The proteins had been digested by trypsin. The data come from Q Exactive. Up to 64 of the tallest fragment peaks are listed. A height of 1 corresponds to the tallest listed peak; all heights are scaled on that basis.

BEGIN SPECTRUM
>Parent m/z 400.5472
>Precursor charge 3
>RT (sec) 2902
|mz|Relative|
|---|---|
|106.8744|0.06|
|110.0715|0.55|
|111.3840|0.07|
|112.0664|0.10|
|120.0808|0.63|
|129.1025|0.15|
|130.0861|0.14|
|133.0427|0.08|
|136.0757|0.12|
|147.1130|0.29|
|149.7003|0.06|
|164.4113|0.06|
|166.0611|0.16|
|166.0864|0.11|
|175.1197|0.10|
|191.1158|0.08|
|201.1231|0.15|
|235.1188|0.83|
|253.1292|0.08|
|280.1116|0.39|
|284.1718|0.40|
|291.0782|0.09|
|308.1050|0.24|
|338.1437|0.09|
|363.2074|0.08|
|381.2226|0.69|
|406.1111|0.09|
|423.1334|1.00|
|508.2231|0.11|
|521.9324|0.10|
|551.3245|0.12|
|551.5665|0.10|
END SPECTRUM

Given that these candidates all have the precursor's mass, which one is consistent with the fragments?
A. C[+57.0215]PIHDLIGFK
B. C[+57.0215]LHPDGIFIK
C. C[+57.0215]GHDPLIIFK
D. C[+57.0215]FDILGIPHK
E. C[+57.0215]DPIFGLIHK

(D)

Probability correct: 99%
Peak annotations: 147.1130 (y1+) | 284.1718 (y2+) | 381.2226 (y3+) | 191.1158 (y3++) | 551.3245 (y5+) | 308.1050 (b2+) | 423.1334 (b3+) | 129.1025 (y1-H2O+) | 130.0861 (y1-NH3+) | 133.0427 (a1+) | 280.1116 (a2+) | 235.1188 (internal-PH) | 110.0715 (imm H) | 120.0808 (imm F)